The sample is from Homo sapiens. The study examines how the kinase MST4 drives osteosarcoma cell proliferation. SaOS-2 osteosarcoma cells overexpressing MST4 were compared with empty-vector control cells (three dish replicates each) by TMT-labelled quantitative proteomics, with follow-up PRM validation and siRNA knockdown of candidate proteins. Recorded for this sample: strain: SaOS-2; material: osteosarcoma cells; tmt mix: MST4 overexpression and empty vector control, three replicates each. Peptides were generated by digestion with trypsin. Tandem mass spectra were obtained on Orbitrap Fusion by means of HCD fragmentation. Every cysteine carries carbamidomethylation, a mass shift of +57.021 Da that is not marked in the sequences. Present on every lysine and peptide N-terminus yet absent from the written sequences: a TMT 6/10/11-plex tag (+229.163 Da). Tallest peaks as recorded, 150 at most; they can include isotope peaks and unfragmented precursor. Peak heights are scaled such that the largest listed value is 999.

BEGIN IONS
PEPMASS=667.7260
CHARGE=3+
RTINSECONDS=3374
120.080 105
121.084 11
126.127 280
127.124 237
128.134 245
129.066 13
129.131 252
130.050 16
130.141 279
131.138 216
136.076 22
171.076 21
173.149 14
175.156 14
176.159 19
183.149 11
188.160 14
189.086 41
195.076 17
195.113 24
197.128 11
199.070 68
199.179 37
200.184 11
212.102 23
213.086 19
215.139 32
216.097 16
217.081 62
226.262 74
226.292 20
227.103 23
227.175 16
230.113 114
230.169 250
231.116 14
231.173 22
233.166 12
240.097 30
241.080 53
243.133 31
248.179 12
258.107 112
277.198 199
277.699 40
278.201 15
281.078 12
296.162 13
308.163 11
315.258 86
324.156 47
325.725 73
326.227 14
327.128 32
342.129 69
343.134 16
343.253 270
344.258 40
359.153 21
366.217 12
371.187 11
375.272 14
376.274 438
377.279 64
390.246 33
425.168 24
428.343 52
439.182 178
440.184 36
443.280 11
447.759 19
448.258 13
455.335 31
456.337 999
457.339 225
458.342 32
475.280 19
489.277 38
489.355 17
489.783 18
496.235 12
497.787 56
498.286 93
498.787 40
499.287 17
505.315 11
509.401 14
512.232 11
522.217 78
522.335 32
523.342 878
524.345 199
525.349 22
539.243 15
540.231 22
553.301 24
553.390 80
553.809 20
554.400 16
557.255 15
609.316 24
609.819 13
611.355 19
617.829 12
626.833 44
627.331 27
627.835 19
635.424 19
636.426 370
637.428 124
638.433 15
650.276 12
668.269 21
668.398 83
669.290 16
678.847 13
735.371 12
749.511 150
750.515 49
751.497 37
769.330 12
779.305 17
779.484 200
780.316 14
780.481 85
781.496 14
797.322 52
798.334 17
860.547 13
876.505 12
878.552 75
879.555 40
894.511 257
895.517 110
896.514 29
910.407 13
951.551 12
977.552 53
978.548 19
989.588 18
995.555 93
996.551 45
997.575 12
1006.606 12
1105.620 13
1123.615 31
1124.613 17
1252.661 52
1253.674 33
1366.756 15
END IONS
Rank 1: LLPPEDTQELIFK (high)
Modifications: only the fixed ones
Chemical formula: C88[13C]8H155N17[15N]2O26
Calculated mass: 2000.1600 Da
Intensity explained: 80%
Bond coverage: 11 of 12
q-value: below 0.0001
Observed mass: 2000.156 Da
Assignments: 120.080 -> immonium F, 121.084 -> immonium F isotope, 126.127 -> tag reporter, 127.124 -> tag reporter, 128.134 -> tag reporter, 129.131 -> tag reporter, 130.141 -> tag reporter, 131.138 -> tag reporter, 189.086 -> DT-CO internal, 195.113 -> PP internal, 199.070 -> DT-H2O internal, 199.179 -> LI-CO internal, 200.184 -> LI-CO internal isotope, 212.102 -> TQ-H2O internal, 215.139 -> EL-CO internal, 217.081 -> DT internal, 227.103 -> PE internal, 227.175 -> LI internal, 230.113 -> TQ internal, 230.169 -> tag ion, 231.116 -> TQ internal isotope, 231.173 -> tag ion isotope, 240.097 -> QE-H2O internal, 243.133 -> EL internal, 258.107 -> QE internal, 315.258 -> a1, 324.156 -> PPE internal, 342.129 -> PED internal, 343.134 -> PED internal isotope, 343.253 -> b1, 344.258 -> b1 isotope, 359.153 -> TQE internal, 376.274 -> y1, 377.279 -> y1 isotope, 428.343 -> a2, 439.182 -> PPED internal, 440.184 -> PPED internal isotope, 456.337 -> b2, 457.339 -> b2 isotope, 458.342 -> b2 2nd isotope, 523.342 -> y2, 524.345 -> y2 isotope, 525.349 -> y2 2nd isotope, 540.231 -> PPEDT internal, 553.390 -> b3, 636.426 -> y3, 637.428 -> y3 isotope, 638.433 -> y3 2nd isotope, 749.511 -> y4, 750.515 -> y4 isotope, 779.484 -> b5, 780.481 -> b5 isotope, 860.547 -> y5-H2O, 876.505 -> b6-H2O, 878.552 -> y5, 879.555 -> y5 isotope, 894.511 -> b6, 895.517 -> b6 isotope, 896.514 -> b6 2nd isotope, 977.552 -> b7-H2O, 978.548 -> b7-H2O isotope, 989.588 -> y6-NH3, 995.555 -> b7, 996.551 -> b7 isotope, 1006.606 -> y6, 1123.615 -> b8, 1124.613 -> b8 isotope, 1252.661 -> b9, 1253.674 -> b9 isotope